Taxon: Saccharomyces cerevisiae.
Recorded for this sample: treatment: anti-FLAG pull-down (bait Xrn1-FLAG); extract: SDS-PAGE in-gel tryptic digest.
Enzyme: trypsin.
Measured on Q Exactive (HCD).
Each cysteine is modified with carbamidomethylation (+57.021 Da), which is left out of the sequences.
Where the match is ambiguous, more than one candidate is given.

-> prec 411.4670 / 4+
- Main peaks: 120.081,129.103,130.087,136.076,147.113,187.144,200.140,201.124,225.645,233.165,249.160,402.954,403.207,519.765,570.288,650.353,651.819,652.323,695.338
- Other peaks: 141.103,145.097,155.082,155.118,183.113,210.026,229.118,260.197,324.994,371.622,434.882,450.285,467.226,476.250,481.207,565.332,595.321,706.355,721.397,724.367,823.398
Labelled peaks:
120.081	Imm-F
129.103	y1-H2O
130.087	y1-NH3
136.076	Imm-Y
147.113	y1
200.140	a2
225.645	y3 2+
434.882	y10 3+
450.285	y3
476.250	y7 2+
519.765	y8 2+
570.288	y9 2+
651.819	y10 2+
652.323	y10 2+ isotope
823.398	y6
Top hit: NILYTSKEEDFRK (confident)
Chemical formula: C73H115N19O24 | Intensity explained: 57% | Bond coverage: 7 of 12 | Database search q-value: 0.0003 | Species: Saccharomyces cerevisiae